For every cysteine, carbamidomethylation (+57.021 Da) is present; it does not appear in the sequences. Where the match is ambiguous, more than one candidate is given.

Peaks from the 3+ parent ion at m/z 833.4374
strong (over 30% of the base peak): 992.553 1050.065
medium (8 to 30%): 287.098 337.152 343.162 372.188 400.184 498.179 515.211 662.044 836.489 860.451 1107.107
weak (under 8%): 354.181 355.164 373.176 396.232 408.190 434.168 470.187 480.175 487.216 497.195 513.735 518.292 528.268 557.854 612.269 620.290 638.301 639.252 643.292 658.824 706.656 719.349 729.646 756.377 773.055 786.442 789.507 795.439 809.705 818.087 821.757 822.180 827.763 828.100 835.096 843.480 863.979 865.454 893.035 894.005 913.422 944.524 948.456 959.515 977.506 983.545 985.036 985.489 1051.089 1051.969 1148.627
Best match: GDNIDPTTLDILSALVDLNKDQK
Confidence in the match: 0.90
Chemical formula: C107H180N28O40
Theoretical neutral mass: 2497.2912 Da
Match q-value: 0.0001
Order not fixed by the main ion series: G1-N3, T7-L9, D10-L15, D17-N19, K20-K23
Ion assignments: b3 (287.098) | internal DNI (343.162) | y3-H2O (372.188) | y3-NH3 (373.176) | b4 (400.184) | a5 (487.216) | b5-H2O (497.195) | b5-NH3 (498.179) | b5 (515.211) | y4 (518.292) | internal PTTLD (528.268) | b6 (612.269) | y14^2 (786.442) | p-NH3^3 (827.763) | p-NH3^3+i (828.100) | y7 (860.451) | y8 (959.515) | y18-H2O^2 (983.545) | y18^2 (992.553) | y19^2 (1050.065)

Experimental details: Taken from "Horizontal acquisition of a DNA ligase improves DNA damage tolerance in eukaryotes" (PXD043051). The sample under study is from Adineta vaga. Conditions of this sample: material: whole animal soluble protein extract. Protein digestion was performed with trypsin. Note that the instrument was timsTOF Pro.